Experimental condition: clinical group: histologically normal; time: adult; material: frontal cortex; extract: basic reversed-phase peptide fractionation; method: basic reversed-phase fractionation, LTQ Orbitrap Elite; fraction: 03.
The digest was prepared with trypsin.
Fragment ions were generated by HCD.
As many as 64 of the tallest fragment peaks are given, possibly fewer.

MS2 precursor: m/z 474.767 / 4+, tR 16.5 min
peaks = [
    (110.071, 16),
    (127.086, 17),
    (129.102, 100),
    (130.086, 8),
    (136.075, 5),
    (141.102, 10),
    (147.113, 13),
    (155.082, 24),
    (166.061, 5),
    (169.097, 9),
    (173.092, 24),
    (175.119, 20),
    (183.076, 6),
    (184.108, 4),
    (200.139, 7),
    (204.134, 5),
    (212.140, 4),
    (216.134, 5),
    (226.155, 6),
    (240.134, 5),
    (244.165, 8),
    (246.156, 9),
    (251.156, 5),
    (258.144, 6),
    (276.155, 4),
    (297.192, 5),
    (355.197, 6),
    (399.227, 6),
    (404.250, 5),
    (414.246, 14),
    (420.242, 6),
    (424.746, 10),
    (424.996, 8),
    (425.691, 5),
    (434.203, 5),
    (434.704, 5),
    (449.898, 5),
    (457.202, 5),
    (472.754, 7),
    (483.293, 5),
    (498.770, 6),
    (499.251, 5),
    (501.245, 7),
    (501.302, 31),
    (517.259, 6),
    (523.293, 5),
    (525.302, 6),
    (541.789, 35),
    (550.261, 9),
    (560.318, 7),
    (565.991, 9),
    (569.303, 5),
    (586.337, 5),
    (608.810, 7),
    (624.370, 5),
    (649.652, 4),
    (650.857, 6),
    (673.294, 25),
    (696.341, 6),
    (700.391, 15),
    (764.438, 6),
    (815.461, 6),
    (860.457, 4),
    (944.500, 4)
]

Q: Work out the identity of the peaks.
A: y1 +K 147.11, y2 +E 276.16, y3 +K 404.25, y4 +P 501.30, y4++ 251.16, y7 +DAK 815.46, y8 +E 944.50, y8++ 472.75, y10++ +VK 586.34, y11++ +E 650.86, y12++ +V 700.39, y13++ +K 764.44, y15+++ +PA 565.99, y15++++ 424.75, y1-H2O 129.10, y1-NH3 130.09, y2-H2O 258.14, y4-H2O 483.29, y7-H2O++ 399.23, b2-H2O 183.08, b5-H2O++ 240.13, a2 173.09, internal PAK 297.19, internal PKE 355.20, internal PAKVE 525.30, internal PAKVEV 624.37, y15++++ M+1 425.00

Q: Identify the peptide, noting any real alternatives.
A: EAPAKVEVKEDAKPKEK (99%)